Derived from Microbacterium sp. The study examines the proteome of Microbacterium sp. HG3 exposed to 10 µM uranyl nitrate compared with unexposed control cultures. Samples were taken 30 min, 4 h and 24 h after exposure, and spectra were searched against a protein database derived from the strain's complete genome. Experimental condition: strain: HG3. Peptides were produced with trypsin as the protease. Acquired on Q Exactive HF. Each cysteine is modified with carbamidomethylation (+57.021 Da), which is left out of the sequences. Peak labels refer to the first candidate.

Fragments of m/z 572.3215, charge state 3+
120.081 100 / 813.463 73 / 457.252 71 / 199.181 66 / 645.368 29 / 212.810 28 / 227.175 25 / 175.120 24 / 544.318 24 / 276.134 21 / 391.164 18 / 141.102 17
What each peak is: 175.120 is y1 +R, 544.318 is y5, 645.368 is y6 +T, 813.463 is y8 +PA, 227.175 is b2 +IL, 199.181 is a2, 276.134 is internal-FQ, 391.164 is internal-FQD, 120.081 is imm F
Top hit: ILSVVFQDPATALNAR, 0.90
Mods: none
Elemental formula: C77H127N21O23
Calculated mass: 1713.9414 Da
Share of listed intensity explained: 77%
Cleavages seen: 5 of 15
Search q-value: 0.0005
Observed mass: 1713.943 Da
Order taken from the database: S3-D8, P9-A10, A12-A15